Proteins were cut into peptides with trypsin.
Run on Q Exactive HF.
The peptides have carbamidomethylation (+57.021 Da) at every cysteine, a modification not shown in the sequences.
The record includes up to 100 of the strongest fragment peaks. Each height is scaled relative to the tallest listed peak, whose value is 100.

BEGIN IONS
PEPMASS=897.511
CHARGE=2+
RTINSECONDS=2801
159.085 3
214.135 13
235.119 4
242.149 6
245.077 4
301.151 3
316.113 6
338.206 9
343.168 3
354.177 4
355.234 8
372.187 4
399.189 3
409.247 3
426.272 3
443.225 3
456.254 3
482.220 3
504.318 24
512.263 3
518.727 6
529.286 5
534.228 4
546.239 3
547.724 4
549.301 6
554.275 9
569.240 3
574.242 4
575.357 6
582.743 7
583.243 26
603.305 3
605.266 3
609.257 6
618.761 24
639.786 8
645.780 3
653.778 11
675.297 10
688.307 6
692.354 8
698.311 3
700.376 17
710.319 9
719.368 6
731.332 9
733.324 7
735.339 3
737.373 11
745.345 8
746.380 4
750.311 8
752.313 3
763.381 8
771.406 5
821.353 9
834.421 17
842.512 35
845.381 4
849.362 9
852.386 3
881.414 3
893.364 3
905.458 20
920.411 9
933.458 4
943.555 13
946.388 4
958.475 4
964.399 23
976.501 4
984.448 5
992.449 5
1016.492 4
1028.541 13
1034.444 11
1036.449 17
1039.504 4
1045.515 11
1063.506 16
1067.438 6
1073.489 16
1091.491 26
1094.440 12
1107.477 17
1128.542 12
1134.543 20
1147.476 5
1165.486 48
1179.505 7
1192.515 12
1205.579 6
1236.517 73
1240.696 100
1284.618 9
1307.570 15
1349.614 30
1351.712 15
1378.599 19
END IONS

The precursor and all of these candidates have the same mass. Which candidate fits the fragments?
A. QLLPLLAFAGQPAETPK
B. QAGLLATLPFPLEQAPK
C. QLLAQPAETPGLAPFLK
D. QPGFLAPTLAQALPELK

C

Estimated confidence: confident, 99%
Fragment matches: [(242.149, "b2"), (338.206, "b3-NH3"), (355.234, "b3"), (399.189, "int PAET"), (409.247, "b4-NH3"), (426.272, "b4"), (504.318, "y4"), (575.357, "y5"), (842.512, "y8"), (943.555, "y9"), (1240.696, "y12"), (1351.712, "y13-NH3")]